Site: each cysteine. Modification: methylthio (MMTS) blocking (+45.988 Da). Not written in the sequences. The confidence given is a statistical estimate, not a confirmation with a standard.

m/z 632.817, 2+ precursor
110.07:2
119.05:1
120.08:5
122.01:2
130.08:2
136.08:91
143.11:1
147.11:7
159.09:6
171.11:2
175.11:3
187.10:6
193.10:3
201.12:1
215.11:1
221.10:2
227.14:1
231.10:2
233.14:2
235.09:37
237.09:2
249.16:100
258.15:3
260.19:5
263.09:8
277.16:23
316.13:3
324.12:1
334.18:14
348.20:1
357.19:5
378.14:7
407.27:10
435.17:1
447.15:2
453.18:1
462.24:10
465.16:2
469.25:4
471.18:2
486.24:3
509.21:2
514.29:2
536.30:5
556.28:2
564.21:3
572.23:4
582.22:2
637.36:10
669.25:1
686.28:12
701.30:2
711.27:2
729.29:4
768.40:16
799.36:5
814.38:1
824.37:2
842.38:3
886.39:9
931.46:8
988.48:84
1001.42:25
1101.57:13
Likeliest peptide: YLGYMTEFLK (very strong, 99%)
Monoisotopic mass: 1263.6209 Da | Explained intensity: 64% | Cleavages seen: 7 of 9 | From protein: glutathione transferase (HPBE_LOCUS4656, A0A3P7WLV8) | Observed mass: 1263.619 Da | Order taken from the database: F8-K10
Fragment matches:
249.16  a(2)
136.08  immonium Y
988.48  y(8)
277.16  b(2)
768.40  y(6)
334.18  b(3)
1101.57  y(9)
637.36  y(5)
407.27  y(3)
931.46  y(7)
536.30  y(4)
120.08  immonium F
486.24  y(8)-NH3^2+
509.21  int MTEF
453.18  int GYMT

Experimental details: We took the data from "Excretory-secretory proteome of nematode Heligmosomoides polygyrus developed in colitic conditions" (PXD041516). Material from Heligmosomoides polygyrus bakeri was analysed. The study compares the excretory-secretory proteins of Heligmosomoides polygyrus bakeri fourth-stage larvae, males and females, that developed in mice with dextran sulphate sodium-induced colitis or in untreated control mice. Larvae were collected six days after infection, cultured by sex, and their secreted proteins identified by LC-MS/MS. Conditions of this sample: material: excretory-secretory products; time: L4 stage (6 days post infection). Proteolysis was carried out with trypsin. Instrument = LTQ Orbitrap Elite.